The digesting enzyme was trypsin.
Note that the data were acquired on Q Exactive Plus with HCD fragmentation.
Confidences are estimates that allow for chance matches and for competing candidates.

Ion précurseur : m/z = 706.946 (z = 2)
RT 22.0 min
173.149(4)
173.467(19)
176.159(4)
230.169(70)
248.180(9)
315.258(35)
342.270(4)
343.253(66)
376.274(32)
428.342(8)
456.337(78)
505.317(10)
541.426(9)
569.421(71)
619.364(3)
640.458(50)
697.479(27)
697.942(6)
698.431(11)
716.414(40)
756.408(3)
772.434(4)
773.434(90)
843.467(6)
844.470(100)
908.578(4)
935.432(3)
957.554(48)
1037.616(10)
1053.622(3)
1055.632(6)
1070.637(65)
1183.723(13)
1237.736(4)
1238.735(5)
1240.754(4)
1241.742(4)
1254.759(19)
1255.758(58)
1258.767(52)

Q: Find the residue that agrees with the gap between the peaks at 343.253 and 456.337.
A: A difference of 113.084 is observed; it matches leucine or isoleucine (L/I), residue mass 113.084.

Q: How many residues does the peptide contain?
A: 9 residues in total.

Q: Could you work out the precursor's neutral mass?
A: Taking the proton mass 1.00728 off the m/z and then multiplying by 2 gives 1411.877 Da.

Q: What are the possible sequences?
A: [TMT6plex]-ILIAGPNEK[TMT6plex] 99%

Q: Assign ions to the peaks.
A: y1 (376.274), y2 (505.317), y3 (619.364), y4 (716.414), y5 (773.434), y6 (844.470), y7 (957.554), y8 (1070.637), b1 (343.253), b2 (456.337), b3 (569.421), b4 (640.458), b5 (697.479), b7 (908.578), b8 (1037.616), y5-NH3 (756.408), a1 (315.258), a2 (428.342), a3 (541.426), precursor-H2O 2+ (697.942), precursor-NH3 2+ (698.431), cleaved tag (230.169)